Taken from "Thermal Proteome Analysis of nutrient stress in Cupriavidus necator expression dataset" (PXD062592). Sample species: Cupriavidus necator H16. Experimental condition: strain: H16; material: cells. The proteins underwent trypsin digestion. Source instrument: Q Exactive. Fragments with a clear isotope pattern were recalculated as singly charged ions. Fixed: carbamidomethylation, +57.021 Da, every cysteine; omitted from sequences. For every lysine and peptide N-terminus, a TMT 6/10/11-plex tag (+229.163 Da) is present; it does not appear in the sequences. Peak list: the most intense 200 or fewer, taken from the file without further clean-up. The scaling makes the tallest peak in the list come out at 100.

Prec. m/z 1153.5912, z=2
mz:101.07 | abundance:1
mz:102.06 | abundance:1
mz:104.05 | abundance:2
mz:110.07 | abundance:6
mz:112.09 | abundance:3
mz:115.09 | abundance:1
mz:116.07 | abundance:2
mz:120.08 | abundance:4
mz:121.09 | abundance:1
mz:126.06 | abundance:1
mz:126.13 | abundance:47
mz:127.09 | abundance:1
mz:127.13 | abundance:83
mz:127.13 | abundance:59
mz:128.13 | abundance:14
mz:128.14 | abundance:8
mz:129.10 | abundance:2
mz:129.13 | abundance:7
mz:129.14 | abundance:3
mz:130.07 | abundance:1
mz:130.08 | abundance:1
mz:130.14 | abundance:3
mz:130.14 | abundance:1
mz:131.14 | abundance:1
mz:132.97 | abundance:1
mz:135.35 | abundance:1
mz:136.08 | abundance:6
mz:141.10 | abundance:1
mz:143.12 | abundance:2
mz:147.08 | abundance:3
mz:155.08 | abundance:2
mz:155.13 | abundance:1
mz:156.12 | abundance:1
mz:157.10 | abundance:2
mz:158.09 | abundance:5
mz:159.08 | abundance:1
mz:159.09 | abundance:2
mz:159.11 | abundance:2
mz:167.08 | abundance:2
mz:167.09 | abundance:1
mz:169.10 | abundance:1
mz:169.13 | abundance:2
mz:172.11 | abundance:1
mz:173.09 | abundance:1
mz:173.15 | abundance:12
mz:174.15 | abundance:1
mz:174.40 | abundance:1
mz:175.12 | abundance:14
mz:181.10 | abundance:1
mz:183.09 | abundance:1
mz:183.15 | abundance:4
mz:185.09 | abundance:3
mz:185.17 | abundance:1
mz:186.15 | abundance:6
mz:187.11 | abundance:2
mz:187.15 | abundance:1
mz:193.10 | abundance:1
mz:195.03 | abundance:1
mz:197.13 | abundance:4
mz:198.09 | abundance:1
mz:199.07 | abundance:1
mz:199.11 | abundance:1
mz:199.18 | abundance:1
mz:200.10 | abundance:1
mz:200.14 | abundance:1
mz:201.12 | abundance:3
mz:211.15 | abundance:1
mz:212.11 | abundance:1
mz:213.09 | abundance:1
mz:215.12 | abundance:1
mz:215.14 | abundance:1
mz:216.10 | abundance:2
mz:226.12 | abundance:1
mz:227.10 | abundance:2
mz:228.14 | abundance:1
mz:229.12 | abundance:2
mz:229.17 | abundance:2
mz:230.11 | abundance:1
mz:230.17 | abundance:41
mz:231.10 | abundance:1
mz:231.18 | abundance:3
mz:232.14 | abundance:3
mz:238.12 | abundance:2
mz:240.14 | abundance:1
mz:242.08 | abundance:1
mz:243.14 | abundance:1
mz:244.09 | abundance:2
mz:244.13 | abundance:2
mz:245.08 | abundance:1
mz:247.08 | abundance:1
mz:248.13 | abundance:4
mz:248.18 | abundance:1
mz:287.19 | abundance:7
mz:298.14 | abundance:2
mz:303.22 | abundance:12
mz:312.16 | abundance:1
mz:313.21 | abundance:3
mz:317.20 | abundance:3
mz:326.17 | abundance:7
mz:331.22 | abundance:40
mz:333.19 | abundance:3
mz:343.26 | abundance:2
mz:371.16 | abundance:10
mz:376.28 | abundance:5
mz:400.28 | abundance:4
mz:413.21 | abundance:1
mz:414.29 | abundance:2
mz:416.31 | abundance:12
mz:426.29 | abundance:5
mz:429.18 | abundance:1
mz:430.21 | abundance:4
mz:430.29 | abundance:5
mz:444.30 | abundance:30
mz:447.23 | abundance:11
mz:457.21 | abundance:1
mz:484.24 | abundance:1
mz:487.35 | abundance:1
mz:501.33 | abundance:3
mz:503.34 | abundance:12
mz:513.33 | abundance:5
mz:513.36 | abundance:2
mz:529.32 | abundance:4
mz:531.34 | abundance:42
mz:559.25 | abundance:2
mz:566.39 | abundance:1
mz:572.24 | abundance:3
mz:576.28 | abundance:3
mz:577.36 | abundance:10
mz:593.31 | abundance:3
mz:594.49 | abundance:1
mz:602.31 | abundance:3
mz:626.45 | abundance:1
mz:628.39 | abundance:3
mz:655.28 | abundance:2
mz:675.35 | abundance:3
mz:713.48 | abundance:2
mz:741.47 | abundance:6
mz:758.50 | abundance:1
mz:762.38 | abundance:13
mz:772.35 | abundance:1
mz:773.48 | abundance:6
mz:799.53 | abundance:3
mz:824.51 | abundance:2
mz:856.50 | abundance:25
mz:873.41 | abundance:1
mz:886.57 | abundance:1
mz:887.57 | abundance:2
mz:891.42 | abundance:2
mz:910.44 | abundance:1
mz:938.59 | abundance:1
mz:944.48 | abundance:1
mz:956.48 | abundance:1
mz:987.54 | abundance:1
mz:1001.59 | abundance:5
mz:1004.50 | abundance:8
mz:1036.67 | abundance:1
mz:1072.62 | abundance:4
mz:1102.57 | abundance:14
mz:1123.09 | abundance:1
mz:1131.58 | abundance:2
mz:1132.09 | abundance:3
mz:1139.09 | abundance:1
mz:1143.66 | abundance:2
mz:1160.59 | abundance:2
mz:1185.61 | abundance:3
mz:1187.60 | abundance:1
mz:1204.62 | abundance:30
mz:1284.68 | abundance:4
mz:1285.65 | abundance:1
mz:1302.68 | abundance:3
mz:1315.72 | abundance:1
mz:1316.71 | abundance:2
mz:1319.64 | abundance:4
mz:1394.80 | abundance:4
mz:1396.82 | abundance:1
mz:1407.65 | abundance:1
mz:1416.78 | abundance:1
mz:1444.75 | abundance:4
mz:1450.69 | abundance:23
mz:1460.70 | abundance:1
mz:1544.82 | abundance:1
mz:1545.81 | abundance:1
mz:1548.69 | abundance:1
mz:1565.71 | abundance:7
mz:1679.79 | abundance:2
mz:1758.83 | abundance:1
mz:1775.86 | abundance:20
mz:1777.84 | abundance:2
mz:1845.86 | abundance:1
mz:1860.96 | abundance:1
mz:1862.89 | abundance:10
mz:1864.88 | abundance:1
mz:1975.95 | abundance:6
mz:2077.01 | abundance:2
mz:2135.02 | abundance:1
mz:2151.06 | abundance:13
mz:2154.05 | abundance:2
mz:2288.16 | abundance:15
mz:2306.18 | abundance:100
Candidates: {"TLSPLDMDTVLESVENTGR": "99%"}
PTMs: only the fixed ones
Chemical formula: C94[13C]4H165N24[15N]O36S
Matched intensity: 75%
Cleavages seen: 17 of 18
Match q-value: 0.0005
Protein: Acetoin:2,6-dichlorophenolindophenol oxidoreductase subunit beta (acoB, P27746)
Location: 247-265
Protein's organism: Cupriavidus necator
Observed mass: 2305.168 Da
Residues the ladder does not order: T9-V10
Peak assignments:
2306.18 precursor
127.13 reporter ion
127.13 reporter ion
126.13 reporter ion
531.34 b3
230.17 whole tag
331.22 b1
444.30 b2
1204.62 y11
856.50 b6
1450.69 y13
1775.86 y16
1102.57 b8
128.13 reporter ion
175.12 y1
762.38 y7
503.34 a3
416.31 a2
303.22 a1
447.23 y4
1862.89 y17
128.14 reporter ion
1004.50 y9
129.13 reporter ion
326.17 internal PLD
1565.71 y14
1975.95 y18
741.47 b5
513.33 b3-H2O
426.29 b2-H2O
158.09 y1-NH3
183.15 internal PL-CO
430.21 y4-NH3
1319.64 y12
1284.68 b10-H2O
231.18 whole tag 13C
1302.68 b10
1185.61 b9-H2O
112.09 immonium R-NH3
232.14 y2
628.39 b4
576.28 y5
185.09 internal SP
201.12 internal LS
675.35 y6
572.24 internal PLDMD
130.14 reporter ion
129.14 reporter ion
333.19 y3
891.42 y8
157.10 internal SP-CO
216.10 internal NT
559.25 y5-NH3
244.09 internal EN
713.48 a5
167.08 internal SP-H2O
104.05 immonium M
229.12 internal LD
187.11 internal SV
159.11 internal SV-CO
131.14 reporter ion
1544.82 b12
130.14 reporter ion
873.41 y8-H2O
211.15 internal PL
987.54 b7
1845.86 y17-NH3
457.21 internal PLDM
1758.83 y16-NH3
1548.69 y14-NH3
159.08 internal TG
413.21 internal SPLD
243.14 internal LE
169.10 internal SV-H2O
215.14 internal LE-CO
102.06 immonium E
1187.60 y11-NH3
215.12 y2-NH3
247.08 internal DM
198.09 internal NT-H2O